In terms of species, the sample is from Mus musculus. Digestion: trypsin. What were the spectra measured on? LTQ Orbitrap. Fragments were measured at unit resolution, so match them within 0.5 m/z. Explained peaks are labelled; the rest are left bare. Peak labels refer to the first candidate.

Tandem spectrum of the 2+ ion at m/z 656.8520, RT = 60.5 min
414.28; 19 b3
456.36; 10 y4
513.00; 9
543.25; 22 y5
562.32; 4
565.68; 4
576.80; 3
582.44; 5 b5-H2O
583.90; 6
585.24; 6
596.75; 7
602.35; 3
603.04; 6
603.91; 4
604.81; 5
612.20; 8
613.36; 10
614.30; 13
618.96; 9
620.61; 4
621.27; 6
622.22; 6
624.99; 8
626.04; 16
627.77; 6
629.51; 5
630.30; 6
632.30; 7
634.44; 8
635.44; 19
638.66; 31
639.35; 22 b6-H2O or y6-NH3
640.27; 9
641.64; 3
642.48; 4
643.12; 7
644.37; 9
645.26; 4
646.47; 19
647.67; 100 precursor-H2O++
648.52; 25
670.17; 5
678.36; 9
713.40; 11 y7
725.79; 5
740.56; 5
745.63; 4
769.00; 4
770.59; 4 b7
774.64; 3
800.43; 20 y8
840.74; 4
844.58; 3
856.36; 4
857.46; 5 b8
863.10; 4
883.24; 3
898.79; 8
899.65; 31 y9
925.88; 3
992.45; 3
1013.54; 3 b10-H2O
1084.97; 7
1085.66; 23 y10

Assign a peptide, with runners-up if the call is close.
NLWVSGLSSSTR[Label:13C(6)]
Assignment confidence: confident, 99%

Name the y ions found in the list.
y4, y5, y7, y8, y9 and y10.

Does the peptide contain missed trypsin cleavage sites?
No site was missed.

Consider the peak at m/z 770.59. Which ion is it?
The peak at m/z 770.59 is b7: the first 7 residues (NLWVSGL), charge 1+.

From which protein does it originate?
Scaffold attachment factor B2 (Safb2, Q80YR5), residues 452 to 463; it is shared, with other genes numbering 1.